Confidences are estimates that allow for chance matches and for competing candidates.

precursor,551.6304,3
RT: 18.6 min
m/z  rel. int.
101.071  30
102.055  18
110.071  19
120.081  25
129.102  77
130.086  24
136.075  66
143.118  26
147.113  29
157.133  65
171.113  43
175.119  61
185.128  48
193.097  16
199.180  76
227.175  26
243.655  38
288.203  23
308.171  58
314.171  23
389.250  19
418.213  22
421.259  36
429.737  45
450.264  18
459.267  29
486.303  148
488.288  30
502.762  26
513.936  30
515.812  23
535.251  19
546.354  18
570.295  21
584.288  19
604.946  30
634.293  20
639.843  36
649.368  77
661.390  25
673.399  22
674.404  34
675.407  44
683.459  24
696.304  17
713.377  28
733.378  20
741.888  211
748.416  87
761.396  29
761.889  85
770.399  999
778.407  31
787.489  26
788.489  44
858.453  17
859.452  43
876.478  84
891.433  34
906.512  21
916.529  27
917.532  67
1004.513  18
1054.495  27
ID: IGGFTRDKEYPLTR
Match probability: 99%
Modified residues: none | Elemental formula: C74H117N21O22 | Precursor mass error: +0.7 ppm | Intensity explained: 59% | Bonds covered: 10 of 13 | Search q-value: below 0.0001 | Source protein: DNA topoisomerase (ATP-hydrolyzing) (Amuc_0128, B2ULS8) | Protein positions: 554-567 | Organism: Akkermansia muciniphila | Stretches of unproven order: T5-D7, L12-T13
Fragment ions:
175.12 → y1
389.25 → y3
486.30 → y4
243.66 → y4++
649.37 → y5
778.41 → y6
906.51 → y7
639.84 → y10++
713.38 → y11++
741.89 → y12++
770.40 → y13++
513.94 → y13+++
171.11 → b2
1004.51 → b9
502.76 → b9++
584.29 → b10++
733.38 → y12-NH3++
761.89 → y13-NH3++
858.45 → b8-NH3
143.12 → a2
102.06 → imm(E)
120.08 → imm(F)
136.08 → imm(Y)

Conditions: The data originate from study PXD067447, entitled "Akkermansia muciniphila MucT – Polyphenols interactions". In terms of species, the sample is from Akkermansia muciniphila ATCC BAA-835. Sample conditions: strain: MucT (ATCC BAA-835); material: cells; medium: basal medium; treatment: vehicle control; time: 21 h. The sample was digested using trypsin. Instrument: Orbitrap Exploris 480 (fragmentation by HCD).